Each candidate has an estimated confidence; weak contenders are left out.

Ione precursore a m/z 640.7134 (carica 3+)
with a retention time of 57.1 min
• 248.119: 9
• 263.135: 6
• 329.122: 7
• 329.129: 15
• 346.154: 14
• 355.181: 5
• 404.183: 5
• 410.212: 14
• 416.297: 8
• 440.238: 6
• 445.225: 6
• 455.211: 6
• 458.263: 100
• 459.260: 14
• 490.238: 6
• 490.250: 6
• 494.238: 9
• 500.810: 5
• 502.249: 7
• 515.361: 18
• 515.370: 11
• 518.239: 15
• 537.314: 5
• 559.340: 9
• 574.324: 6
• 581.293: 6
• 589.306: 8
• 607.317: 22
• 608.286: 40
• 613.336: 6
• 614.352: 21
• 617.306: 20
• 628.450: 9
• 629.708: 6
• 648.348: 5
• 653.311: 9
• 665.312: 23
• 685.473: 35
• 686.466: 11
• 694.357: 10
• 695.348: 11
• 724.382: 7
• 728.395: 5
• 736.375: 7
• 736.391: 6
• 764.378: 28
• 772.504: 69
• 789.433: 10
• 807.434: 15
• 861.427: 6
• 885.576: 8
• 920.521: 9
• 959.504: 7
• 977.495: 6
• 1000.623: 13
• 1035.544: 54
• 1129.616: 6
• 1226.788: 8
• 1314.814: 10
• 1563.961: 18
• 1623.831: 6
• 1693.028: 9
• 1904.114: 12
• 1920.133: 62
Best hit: DIQHISILDLSGIVIKR
Est. probability: 99%
Mods: none
Molecular formula: C86H150N24O25
Calculated mass: 1919.1204 Da
Bond coverage: 12 of 16
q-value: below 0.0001
Observed mass: 1919.118 Da
Assigned peaks: y_3 = 416.297 | b_4 = 494.238 | y_9^2 = 500.810 | y_4 = 515.370 | b_5-H2O = 589.306 | b_5 = 607.317 | y_5 = 628.450 | y_6 = 685.473 | b_6 = 694.357 | y_7 = 772.504 | b_7-H2O = 789.433 | b_7 = 807.434 | y_8 = 885.576 | b_8 = 920.521 | y_9 = 1000.623 | b_9 = 1035.544 | y_11 = 1226.788 | y_14 = 1563.961 | precursor = 1920.133

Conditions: The sample was sourced from Chryseobacterium nematophagum. Recorded for this sample: material: culture supernatant (secreted proteins); genotype: wild type; time: overnight culture; extract: TCA precipitation. Digestion was done with trypsin. Mass spectrometer: timsTOF HT.